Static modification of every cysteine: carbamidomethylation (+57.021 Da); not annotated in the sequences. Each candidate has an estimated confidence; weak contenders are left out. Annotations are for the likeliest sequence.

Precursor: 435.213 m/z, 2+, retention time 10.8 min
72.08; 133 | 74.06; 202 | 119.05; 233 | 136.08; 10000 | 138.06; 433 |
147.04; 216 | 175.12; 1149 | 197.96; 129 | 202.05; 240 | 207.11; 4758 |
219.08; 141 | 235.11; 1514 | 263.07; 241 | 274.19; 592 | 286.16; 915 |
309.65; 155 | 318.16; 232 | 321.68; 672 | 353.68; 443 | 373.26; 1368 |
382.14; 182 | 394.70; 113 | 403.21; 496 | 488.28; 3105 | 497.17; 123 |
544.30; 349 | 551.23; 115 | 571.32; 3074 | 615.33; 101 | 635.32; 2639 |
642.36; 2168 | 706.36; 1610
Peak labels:
ion	m/z
y1 +R	175.12
y2 +V	274.19
y3 +V	373.26
y4 +D	488.28
y5 +M(ox)	635.32
y5^2	318.16
y6 +A	706.36
y6^2	353.68
b2 +YA	235.11
b3 +M(ox)	382.14
b4 +D	497.17
y5-CH4SO	571.32
y5-CH4SO^2	286.16
y5-NH3^2	309.65
y6-CH4SO	642.36
y6-CH4SO^2	321.68
a2	207.11
prec-CH4SO^2	403.21
AM(ox) internal	219.08
M(ox)D internal	263.07
imm(V)	72.08
imm(Y)	136.08
Leading candidate: YAM(ox)DVVR
Assignment confidence: 99%
Protein's organism: Sordaria macrospora
Precursor neutral mass: 868.411 Da
Residues whose order the peaks leave open: none

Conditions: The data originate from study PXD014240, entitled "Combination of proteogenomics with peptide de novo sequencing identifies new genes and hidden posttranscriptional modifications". This one is from Sordaria macrospora. Recorded for this sample: strain: R19027 (wild type); genotype: wild type; genome: PRJNA391581; material: mycelium; time: 7 days; medium: BMM liquid medium; method: trypsin digestion, pH 8. The proteins underwent trypsin digestion.